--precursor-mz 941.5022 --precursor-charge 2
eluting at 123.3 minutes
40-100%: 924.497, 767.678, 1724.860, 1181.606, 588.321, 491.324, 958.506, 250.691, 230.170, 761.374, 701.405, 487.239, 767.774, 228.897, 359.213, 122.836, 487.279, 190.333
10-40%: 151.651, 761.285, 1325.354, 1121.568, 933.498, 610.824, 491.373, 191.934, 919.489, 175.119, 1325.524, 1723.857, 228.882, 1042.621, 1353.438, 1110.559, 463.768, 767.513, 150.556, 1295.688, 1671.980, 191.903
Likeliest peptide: (+229.16)-EQTIAADYVMVTVGR
ID confidence: 99%
Calculated mass: 1880.9869 Da | Precursor error: +1.6 ppm | Backbone bonds with an ion: 7 of 14 | Precursor neutral mass: 1880.990 Da | Order not shown by the fragments: Q2-T3, A6-D7, V9-G14
Peak annotations: y(1) (175.119); y(8) (924.497); y(10) (1110.559); y(11) (1181.606); b(1) (359.213); b(3) (588.321); b(4) (701.405); b(7) (958.506); b(8) (1121.568); tag ion (230.170)

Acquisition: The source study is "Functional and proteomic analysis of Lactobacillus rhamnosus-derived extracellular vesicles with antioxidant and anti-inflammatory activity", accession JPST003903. The biological material was derived from Lacticaseibacillus rhamnosus. Recorded for this sample: strain: BS-Pro-8 (KCTC 15876BP); material: bacterial vesicles (extracellular vesicles and cell-derived vesicles, pooled); method: TMT 6-plex, nano-LC C18, Orbitrap Exploris 480; tmt channels: extracellular vesicles and cell-derived vesicles. The protease used was trypsin. Ions fragmented via HCD.